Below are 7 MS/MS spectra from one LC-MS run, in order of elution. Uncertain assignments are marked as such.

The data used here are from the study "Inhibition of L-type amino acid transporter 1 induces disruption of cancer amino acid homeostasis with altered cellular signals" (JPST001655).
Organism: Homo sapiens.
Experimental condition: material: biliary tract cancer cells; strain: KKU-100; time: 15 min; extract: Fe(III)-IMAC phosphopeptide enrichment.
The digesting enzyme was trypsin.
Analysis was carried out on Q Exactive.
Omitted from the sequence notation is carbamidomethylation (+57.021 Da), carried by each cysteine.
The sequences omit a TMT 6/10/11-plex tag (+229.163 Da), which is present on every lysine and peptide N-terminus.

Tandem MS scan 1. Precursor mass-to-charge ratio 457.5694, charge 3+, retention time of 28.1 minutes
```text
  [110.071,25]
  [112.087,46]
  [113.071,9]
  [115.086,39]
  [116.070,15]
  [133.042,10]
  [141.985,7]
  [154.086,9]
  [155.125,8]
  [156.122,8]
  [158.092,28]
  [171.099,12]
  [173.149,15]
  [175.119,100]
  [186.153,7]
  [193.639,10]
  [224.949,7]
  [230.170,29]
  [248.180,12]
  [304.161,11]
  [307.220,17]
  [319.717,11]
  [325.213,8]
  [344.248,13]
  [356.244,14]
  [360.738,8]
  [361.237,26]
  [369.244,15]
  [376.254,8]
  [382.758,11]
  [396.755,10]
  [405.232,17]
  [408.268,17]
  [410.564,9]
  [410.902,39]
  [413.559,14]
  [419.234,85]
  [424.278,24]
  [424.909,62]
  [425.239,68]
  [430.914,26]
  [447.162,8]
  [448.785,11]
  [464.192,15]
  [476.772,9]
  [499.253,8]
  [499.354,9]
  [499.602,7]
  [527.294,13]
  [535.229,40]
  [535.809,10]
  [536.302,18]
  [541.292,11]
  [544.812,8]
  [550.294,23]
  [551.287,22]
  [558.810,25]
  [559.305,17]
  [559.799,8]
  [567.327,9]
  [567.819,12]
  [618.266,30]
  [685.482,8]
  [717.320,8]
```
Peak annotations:
  175.119 y1 +R
  304.161 y2 +E
  464.192 y3 +C
  535.229 y4 +A
  193.639 b1²⁺ +R
  499.354 b2 +L
  158.092 y1-NH3
  447.162 y3-NH3
  618.266 y5-H3PO4
  319.717 b3-NH3²⁺
  424.909 prec-H3PO4³⁺
  112.087 imm. R-NH3
  133.042 imm. C(cam)
  230.170 cleaved tag
  425.239 prec-H3PO4³⁺ isotope
Match: RLRT(+79.97)ACER
Chance of being right: 0.99
Other contenders: none found

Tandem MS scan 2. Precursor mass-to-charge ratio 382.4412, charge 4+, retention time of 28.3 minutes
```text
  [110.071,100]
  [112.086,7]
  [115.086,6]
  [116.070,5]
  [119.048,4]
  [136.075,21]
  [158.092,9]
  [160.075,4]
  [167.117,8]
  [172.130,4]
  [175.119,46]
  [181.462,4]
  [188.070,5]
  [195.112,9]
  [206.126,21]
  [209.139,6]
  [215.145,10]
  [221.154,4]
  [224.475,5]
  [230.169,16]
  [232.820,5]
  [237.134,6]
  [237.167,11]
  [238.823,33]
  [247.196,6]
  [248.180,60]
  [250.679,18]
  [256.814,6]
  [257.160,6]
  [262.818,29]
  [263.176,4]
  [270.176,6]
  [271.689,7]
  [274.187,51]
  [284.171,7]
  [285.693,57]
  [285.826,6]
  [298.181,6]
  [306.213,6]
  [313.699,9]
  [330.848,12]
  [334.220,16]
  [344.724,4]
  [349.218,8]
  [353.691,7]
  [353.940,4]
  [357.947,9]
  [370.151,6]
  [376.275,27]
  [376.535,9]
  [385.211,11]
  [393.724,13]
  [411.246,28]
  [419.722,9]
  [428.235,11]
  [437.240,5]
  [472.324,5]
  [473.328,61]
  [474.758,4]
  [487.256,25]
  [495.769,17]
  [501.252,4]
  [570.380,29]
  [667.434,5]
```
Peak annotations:
  175.119 y1 +R
  274.187 y2 +V
  411.246 y3 +H
  206.126 y3²⁺
  271.689 b2²⁺ +RR
  181.462 b2³⁺
  224.475 b3³⁺ +E
  393.724 b4²⁺ +D
  262.818 b4³⁺
  158.092 y1-NH3
  257.160 y2-NH3
  263.176 b2-NH3²⁺
  385.211 b4-NH3²⁺
  428.235 b5-H3PO4²⁺
  357.947 prec-H3PO4⁴⁺
  110.071 imm. H
  112.086 imm. R-NH3
  136.075 imm. Y
  230.169 cleaved tag
Match: RREDS(+79.97)YHVR
Chance of being right: 0.65
Other contenders: RREDSY(+79.97)HVR (0.35)

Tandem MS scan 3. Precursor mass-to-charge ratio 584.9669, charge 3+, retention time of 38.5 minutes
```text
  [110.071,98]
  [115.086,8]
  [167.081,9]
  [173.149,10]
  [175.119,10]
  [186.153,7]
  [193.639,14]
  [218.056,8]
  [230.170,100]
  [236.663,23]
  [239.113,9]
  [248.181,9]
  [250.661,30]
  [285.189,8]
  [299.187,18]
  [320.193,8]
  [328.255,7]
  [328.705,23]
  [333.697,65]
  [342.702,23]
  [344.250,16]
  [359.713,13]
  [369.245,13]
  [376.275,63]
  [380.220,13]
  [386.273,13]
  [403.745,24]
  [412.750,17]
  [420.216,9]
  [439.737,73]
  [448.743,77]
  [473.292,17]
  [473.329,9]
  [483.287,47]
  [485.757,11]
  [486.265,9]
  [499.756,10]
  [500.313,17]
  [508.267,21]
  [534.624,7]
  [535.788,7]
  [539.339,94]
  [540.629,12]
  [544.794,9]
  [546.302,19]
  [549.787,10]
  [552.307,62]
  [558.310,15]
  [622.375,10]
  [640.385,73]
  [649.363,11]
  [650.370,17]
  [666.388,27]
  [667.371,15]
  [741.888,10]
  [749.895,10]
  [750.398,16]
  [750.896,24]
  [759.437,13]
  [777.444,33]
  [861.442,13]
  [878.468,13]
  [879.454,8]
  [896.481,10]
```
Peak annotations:
  376.275 y1 +K
  539.339 y2 +Y
  640.385 y3 +T
  777.444 y4 +H
  386.273 b1 +R
  193.639 b1²⁺
  500.313 b2 +N
  250.661 b2²⁺
  299.187 b3²⁺ +P
  622.375 y3-H2O
  759.437 y4-H2O
  380.220 y4-H2O²⁺
  486.265 y6-H2O²⁺
  483.287 b2-NH3
  666.388 b4-H3PO4
  333.697 b4-H3PO4²⁺
  878.468 b6-H3PO4
  439.737 b6-H3PO4²⁺
  508.267 b7-H3PO4²⁺
  552.307 prec-H3PO4³⁺
  239.113 int(HT)
  110.071 imm. H
  230.170 cleaved tag
Match: RNPS(+79.97)PDHTYK
Chance of being right: 0.80
Other contenders: RNPSPDHT(+79.97)YK (0.15)

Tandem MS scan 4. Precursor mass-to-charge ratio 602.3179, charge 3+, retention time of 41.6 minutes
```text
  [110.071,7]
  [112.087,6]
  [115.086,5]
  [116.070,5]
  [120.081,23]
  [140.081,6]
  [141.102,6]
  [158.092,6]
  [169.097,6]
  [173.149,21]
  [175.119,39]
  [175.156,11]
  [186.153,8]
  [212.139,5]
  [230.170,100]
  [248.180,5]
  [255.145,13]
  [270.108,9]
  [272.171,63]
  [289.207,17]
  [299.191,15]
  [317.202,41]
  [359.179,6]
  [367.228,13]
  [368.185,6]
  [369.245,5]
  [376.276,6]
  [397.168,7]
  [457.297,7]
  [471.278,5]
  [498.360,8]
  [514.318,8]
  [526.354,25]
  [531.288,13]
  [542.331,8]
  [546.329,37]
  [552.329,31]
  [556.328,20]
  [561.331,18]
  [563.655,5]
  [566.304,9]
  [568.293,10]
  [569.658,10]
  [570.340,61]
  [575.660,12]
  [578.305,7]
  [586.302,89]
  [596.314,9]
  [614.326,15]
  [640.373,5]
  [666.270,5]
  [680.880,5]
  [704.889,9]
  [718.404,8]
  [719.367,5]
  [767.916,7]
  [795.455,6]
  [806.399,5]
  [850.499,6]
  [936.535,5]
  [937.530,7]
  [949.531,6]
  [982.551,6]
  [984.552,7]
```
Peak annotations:
  175.119 y1 +R
  272.171 y2 +P
  317.202 b1 +S
  471.278 b3 +PG
  586.302 b4 +D
  556.328 b7²⁺ +PAK
  640.373 b9²⁺ +PA
  158.092 y1-NH3
  255.145 y2-NH3
  561.331 y9-H3PO4²⁺
  568.293 b4-H2O
  718.404 b11-H3PO4²⁺
  289.207 a1
  569.658 prec-H3PO4³⁺
  596.314 prec-H2O³⁺
  270.108 int(PGD)
  526.354 int(PAK)
  795.455 int(PGDPAK)
  112.087 imm. R-NH3
  230.170 cleaved tag
Match: SPGDPAKPASS(+79.97)PR
Chance of being right: 0.90
Other contenders: SPGDPAKPAS(+79.97)SPR (0.05)

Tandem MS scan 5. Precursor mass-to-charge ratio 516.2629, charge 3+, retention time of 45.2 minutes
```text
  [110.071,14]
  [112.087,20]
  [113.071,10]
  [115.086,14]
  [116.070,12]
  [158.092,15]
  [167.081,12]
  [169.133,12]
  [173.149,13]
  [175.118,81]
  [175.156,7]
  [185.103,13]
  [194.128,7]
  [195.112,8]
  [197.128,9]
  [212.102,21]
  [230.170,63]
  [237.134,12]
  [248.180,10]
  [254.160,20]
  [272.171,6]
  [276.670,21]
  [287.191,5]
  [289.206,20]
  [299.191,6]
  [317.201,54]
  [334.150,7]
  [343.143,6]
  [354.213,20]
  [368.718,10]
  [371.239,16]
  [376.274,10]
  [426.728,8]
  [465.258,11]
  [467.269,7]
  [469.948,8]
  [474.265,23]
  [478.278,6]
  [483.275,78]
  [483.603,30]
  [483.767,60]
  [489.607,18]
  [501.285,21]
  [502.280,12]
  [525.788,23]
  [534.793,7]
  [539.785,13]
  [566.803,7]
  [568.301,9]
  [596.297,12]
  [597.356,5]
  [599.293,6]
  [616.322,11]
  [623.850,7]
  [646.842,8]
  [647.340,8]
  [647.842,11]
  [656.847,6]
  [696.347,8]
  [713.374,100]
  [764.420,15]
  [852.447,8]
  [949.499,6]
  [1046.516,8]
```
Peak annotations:
  175.118 y1 +R
  371.239 y3 +PV
  502.280 y4 +M
  616.322 y5 +N
  713.374 y6 +P
  483.767 y8²⁺ +PR
  317.201 b1 +S
  158.092 y1-NH3
  354.213 y3-NH3
  599.293 y5-NH3
  696.347 y6-NH3
  852.447 y7-NH3
  426.728 y7-NH3²⁺
  949.499 y8-NH3
  566.803 y10-H3PO4²⁺
  483.275 b3-H3PO4
  368.718 b5-H3PO4²⁺
  474.265 b7-H3PO4²⁺
  539.785 b8-H3PO4²⁺
  289.206 a1
  483.603 prec-H3PO4³⁺
  169.133 int(PV-CO)
  197.128 int(PV)
  212.102 int(PN)
  254.160 int(PR)
  343.143 int(PNM)
  465.258 int(PRPN)
  596.297 int(PRPNM)
  112.087 imm. R-NH3
  230.170 cleaved tag
Match: SPS(+79.97)PRPNMPVR
Chance of being right: 0.99
Other contenders: none found

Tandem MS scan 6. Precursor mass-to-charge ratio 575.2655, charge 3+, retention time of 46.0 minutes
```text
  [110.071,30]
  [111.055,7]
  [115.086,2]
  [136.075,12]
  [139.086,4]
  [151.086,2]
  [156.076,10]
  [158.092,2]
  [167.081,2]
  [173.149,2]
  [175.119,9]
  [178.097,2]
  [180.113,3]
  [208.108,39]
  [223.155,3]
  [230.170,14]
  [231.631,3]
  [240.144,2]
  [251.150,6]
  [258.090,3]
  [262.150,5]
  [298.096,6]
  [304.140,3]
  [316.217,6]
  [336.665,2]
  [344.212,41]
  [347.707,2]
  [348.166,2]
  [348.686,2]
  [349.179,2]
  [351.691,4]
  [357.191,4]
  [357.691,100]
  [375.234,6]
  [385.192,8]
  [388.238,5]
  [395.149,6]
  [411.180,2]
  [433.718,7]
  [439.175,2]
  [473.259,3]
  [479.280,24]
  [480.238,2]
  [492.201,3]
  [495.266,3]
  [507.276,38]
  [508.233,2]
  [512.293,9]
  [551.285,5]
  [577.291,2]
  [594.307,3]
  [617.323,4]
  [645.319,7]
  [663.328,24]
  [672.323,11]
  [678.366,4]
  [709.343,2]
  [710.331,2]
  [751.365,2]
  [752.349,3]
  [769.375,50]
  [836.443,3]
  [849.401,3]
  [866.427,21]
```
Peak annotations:
  175.119 y1 +R
  262.150 y2 +S
  375.234 y3 +L
  512.293 y4 +H
  672.323 y5 +C
  336.665 y5²⁺
  769.375 y6 +P
  385.192 y6²⁺
  866.427 y7 +P
  433.718 y7²⁺
  344.212 b1 +N
  507.276 b2 +Y
  594.307 b3 +S
  158.092 y1-NH3
  495.266 y4-NH3
  751.365 y6-H2O
  752.349 y6-NH3
  849.401 y7-NH3
  663.328 b4-H3PO4
  316.217 a1
  479.280 a2
  223.155 int(HL-CO)
  251.150 int(HL)
  258.090 int(PC)
  298.096 int(CH)
  395.149 int(PCH)
  411.180 int(CHL)
  492.201 int(PPCH)
  508.233 int(PCHL)
  110.071 imm. H
  136.075 imm. Y
  230.170 cleaved tag
Match: NYSS(+79.97)PPPCHLSR
Chance of being right: 0.98
Other contenders: none found

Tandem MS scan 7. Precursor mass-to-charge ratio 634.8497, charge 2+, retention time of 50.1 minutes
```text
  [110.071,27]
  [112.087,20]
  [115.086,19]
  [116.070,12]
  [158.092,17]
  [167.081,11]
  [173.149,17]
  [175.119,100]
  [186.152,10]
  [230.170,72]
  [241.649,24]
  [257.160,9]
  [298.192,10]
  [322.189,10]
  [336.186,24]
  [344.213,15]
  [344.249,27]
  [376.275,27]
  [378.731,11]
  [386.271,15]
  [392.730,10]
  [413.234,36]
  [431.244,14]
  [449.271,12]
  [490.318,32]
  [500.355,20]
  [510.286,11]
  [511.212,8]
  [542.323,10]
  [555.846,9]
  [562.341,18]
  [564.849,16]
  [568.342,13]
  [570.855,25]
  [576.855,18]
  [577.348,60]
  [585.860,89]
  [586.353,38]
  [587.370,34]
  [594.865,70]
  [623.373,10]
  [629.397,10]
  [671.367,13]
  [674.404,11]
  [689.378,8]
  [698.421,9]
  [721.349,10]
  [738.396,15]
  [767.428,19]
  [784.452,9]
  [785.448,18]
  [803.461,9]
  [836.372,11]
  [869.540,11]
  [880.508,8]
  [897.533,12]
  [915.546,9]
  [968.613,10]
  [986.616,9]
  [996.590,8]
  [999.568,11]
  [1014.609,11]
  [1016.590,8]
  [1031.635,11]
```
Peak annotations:
  175.119 y1 +R
  500.355 y4 +LLV
  629.397 y5 +E
  386.271 b1 +R
  158.092 y1-NH3
  257.160 y2-NH3
  698.421 y6-H3PO4
  785.448 y7-H3PO4
  542.323 b3-H3PO4
  671.367 b4-H3PO4
  336.186 b4-H3PO4²⁺
  784.452 b5-H3PO4
  392.730 b5-H3PO4²⁺
  897.533 b6-H3PO4
  449.271 b6-H3PO4²⁺
  996.590 b7-H3PO4
  585.860 prec-H3PO4²⁺
  112.087 imm. R-NH3
  230.170 cleaved tag
Match: RSS(+79.97)ELLVR
Chance of being right: 0.90
Other contenders: RS(+79.97)SELLVR (0.10)